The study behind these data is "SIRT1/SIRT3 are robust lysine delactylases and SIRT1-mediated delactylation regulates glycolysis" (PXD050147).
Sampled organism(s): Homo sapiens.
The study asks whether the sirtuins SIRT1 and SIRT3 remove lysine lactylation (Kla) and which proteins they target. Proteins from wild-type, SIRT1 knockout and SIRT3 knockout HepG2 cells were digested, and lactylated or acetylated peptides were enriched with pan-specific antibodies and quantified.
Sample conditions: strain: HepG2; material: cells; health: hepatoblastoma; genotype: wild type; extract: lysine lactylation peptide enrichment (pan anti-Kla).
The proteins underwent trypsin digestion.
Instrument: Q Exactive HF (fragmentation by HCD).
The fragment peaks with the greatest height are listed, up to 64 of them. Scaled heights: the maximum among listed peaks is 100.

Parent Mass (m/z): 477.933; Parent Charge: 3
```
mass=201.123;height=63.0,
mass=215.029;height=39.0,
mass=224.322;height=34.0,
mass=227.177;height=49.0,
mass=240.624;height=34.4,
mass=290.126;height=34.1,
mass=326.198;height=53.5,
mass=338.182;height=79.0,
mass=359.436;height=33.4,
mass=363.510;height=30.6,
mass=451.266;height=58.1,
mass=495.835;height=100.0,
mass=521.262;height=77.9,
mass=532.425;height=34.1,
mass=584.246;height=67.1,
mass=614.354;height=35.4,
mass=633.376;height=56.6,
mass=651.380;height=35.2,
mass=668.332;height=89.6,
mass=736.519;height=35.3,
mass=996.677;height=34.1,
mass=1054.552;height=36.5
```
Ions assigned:
* 521.26 = y5
* 668.33 = y6 +F
* 338.18 = b2 +HK[+72.0211]
* 451.27 = b3 +I
* 651.38 = b5 +IS
* 326.20 = b5++
* 633.38 = b5-H2O
* 201.12 = IS internal
* 227.18 = II internal
Best candidate: HK[+72.0211]IISIFSGTEK (40%)
Observed mass: 1430.777 Da